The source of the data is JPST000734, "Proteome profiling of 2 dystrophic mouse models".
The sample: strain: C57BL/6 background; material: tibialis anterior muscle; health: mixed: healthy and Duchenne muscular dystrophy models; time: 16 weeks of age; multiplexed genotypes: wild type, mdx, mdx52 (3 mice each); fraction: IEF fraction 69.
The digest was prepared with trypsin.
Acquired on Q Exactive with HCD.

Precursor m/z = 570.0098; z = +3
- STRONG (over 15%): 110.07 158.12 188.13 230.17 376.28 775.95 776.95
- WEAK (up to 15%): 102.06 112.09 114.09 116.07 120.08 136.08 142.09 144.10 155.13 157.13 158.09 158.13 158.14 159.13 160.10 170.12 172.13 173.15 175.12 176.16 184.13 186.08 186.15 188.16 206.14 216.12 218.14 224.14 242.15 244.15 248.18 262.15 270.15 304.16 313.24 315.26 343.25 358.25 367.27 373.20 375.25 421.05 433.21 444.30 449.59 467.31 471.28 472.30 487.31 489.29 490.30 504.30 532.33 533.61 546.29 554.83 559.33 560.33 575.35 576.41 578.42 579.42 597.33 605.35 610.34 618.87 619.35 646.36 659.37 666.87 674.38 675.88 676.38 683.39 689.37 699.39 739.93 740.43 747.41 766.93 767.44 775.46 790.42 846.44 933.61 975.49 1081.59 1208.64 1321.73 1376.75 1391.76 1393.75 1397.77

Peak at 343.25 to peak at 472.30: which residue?
The separation is 129.05, consistent with glutamate (E) at residue mass 129.04.

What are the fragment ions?
tag ion at 230.17 | y1 at 376.28 | b1 at 343.25 | b2 at 472.30 | y7²⁺ at 618.87 | a1 at 315.26 | y4²⁺ at 467.31 | y8²⁺ at 683.39 | immonium E at 102.06 | y2²⁺ at 367.27 | b6 at 846.44 | b7 at 975.49 | b3 at 559.33 | b4 at 646.36 | b8²⁺ at 666.87 | a2 at 444.30 | y4 at 933.61 | y6²⁺ at 575.35 | y8-H2O²⁺ at 674.38

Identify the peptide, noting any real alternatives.
(tmt)-LESSEAEK(tmt)K(tmt) [very strong]

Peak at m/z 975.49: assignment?
Peak m/z 975.49 -> b7: the first 7 residues (LESSEAE), charge 1+.

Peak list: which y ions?
y1, y2, y4, y6, y7 and y8.

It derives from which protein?
Ankycorbin (Rai14, Q9EP71), residues 446 to 454.

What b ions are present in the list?
b1, b2, b3, b4, b6, b7 and b8.